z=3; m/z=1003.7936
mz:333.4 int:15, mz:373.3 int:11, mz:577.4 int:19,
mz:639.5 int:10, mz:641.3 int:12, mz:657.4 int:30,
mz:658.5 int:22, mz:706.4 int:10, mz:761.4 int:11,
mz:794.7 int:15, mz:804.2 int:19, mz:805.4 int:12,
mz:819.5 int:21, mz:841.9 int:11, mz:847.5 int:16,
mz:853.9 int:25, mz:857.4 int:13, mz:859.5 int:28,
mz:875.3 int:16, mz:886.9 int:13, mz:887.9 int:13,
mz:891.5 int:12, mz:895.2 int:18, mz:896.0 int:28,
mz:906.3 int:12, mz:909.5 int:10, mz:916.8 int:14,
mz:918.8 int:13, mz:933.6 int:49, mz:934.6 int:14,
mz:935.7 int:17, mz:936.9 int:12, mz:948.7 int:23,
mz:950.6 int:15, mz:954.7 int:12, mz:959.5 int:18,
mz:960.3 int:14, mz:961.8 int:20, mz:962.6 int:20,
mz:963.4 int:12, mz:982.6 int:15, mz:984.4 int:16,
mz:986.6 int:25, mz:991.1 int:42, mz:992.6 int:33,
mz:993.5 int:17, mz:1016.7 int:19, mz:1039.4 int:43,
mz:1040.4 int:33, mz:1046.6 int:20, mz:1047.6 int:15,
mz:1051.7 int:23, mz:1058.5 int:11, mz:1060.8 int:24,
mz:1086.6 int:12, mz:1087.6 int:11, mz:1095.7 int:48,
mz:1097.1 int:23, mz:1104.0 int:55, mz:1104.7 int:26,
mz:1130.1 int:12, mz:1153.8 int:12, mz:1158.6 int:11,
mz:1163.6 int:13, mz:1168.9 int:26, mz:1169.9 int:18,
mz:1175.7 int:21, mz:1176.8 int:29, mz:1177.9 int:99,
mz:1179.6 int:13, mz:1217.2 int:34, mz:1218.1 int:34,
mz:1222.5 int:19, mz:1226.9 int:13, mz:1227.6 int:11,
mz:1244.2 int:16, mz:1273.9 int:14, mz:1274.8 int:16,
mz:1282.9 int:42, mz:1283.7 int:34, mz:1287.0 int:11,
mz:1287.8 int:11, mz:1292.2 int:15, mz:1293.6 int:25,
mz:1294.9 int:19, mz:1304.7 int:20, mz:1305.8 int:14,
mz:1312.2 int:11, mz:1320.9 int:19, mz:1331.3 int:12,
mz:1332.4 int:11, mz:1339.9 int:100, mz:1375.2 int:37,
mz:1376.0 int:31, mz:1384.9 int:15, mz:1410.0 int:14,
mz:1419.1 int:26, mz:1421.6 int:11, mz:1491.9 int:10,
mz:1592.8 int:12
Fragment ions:
ion	m/z
y5	577.4
y7 +NQ	819.5
y8 +N	933.6
y9 +I	1046.6
y10 +E	1175.7
y11 +E	1304.7
y15²⁺	859.5
y16²⁺ +A	895.2
y18²⁺ +DQ	1016.7
y20²⁺ +SS	1104.0
y22²⁺ +VF	1226.9
b5	657.4
b7 +FS	891.5
b14	1592.8
b17²⁺ +IEE	982.6
b18²⁺ +I	1039.4
b21²⁺ +NNQ	1217.2
b22²⁺ +M	1282.9
y8 iso1	934.6
y9 iso1	1047.6
y11 iso1	1305.8
Ranked matches: {"NQEWVFSSDQAGDQIEEINNQMLASR": 0.99}
PTMs: none | Chemical formula: C126H193N37O47S | Precursor error: +0.6 ppm | Bond coverage: 15 of 25 | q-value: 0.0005 | Observed mass: 3008.359 Da

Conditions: The study's record names Bathymodiolus thermophilus and Bathymodiolus azoricus. Recorded for this sample: material: gill tissue. Digested with trypsin. Fragment tolerance: 0.5 m/z.